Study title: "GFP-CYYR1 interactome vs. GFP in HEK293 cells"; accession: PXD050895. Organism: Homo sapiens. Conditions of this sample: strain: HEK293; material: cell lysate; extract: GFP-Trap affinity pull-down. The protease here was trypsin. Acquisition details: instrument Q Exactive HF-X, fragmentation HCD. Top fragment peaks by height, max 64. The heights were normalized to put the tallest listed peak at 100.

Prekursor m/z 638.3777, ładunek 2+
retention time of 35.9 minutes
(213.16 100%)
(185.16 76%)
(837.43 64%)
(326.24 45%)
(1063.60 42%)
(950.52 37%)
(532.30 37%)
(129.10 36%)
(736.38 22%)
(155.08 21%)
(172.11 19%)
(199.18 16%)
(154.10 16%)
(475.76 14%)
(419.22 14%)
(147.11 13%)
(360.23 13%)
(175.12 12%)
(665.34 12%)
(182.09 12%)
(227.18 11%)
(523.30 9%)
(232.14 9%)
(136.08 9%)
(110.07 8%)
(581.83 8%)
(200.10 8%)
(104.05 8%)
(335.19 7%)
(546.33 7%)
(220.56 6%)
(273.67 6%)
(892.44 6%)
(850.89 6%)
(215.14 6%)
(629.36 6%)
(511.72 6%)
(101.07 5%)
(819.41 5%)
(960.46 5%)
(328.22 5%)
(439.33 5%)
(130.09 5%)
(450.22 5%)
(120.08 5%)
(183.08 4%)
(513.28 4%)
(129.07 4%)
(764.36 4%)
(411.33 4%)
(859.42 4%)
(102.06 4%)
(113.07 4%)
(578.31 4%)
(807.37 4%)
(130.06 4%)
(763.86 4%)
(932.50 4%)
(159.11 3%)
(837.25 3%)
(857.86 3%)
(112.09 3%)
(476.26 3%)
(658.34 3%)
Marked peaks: {"147.11": "y1 +K", "335.19": "y3 +ST", "450.22": "y4 +D", "578.31": "y5 +K", "665.34": "y6 +S", "736.38": "y7 +A", "837.43": "y8 +T", "419.22": "y8++", "950.52": "y9 +L", "475.76": "y9++", "1063.60": "y10 +L", "532.30": "y10++", "581.83": "y11++ +V", "213.16": "b2 +LV", "326.24": "b3 +L", "439.33": "b4 +L", "129.10": "y1-H2O", "130.09": "y1-NH3", "819.41": "y8-H2O", "932.50": "y9-H2O", "523.30": "y10-H2O++", "185.16": "a2", "411.33": "a4", "199.18": "int. LL-CO", "215.14": "int. LT", "227.18": "int. LL", "328.22": "int. LLT"}
First choice: LVLLTASKDSTK
Conf.: firm
Formula: C56H102N14O19
Monoisotopic mass: 1274.7446 Da
Intensity explained: 71%
Bond coverage: 10 of 11
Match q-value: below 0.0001
From protein: FLYWCH family member 2 (FLYWCH2, Q96CP2)
Position in protein: 42-53
Taxon: Homo sapiens